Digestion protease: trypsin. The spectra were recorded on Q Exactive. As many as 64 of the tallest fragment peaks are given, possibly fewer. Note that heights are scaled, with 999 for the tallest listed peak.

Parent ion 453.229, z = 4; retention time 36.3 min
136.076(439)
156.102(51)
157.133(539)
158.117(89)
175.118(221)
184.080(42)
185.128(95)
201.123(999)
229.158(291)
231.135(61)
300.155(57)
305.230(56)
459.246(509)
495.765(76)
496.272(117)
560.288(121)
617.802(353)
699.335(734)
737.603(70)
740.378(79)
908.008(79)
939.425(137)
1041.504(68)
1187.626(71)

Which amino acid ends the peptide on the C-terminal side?
The residue is arginine (R).

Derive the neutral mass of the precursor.
Neutral mass: 1808.887 Da; formula: (m/z − 1.00728) × 4.

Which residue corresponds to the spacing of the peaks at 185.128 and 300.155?
The spacing comes out at 115.027. That corresponds to aspartate (D), residue mass 115.027.

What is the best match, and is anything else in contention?
ALDLYDEFRIDHFR
Chance of being right: 0.99

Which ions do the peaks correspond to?
imm(Y) = 136.08, a2 = 157.13, y1 = 175.12, b2 = 185.13, b3 = 300.16, y3 = 459.25, y7 2+ = 495.77, y8 2+ = 560.29, y9 2+ = 617.80, y10 2+ = 699.34

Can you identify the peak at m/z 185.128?
What appears at m/z 185.128 is b2, namely the first 2 residues (AL), charge 1+.

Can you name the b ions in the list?
b2 and b3.